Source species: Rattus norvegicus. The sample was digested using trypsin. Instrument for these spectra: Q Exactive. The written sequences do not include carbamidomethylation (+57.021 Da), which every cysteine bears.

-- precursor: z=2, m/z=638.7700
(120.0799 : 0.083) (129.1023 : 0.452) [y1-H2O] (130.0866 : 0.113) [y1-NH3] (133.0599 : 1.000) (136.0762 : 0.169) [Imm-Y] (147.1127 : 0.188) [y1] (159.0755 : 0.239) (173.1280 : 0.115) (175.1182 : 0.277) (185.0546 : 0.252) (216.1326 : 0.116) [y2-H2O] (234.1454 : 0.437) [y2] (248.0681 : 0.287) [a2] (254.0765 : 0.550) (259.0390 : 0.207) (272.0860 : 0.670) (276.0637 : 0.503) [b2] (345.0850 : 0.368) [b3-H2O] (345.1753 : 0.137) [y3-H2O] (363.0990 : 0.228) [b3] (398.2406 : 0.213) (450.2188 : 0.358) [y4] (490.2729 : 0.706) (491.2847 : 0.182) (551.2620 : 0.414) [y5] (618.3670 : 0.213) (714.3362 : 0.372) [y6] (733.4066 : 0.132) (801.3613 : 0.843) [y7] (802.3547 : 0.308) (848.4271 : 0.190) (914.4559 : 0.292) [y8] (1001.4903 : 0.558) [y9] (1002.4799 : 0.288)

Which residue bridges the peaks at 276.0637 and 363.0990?
Observed difference: 87.0353. Matching residue: serine (S). Residue mass: 87.0320.

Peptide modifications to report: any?
The answer is no.

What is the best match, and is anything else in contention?
DCSLSYTSESK [99%]

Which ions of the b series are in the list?
b2 and b3.

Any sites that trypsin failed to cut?
Missed cleavages: none.